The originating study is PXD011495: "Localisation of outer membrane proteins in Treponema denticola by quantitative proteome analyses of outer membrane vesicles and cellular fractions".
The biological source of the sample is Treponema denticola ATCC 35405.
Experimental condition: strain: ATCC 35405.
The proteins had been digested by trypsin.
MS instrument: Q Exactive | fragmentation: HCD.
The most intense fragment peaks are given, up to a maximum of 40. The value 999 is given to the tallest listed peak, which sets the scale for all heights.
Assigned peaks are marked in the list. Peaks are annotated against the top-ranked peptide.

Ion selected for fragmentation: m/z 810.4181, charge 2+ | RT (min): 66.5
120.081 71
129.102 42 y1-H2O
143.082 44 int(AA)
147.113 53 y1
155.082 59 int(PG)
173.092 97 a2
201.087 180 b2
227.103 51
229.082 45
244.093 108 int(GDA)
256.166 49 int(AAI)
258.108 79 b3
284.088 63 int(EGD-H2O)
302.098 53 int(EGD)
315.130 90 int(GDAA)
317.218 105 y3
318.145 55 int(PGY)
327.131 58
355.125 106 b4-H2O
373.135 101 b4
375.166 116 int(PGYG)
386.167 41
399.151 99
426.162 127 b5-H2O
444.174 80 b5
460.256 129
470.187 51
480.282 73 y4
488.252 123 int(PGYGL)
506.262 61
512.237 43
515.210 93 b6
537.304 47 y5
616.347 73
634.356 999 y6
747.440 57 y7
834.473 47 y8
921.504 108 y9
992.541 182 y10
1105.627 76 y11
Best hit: AEGDAAIASSIPGYGLK [99%]
Modifications: none
Calculated monoisotopic mass: 1618.8203 Da
Explained intensity: 83%
Backbone bonds with an ion: 14 of 16
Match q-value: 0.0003
Stretches of unproven order: A1-E2, G15-L16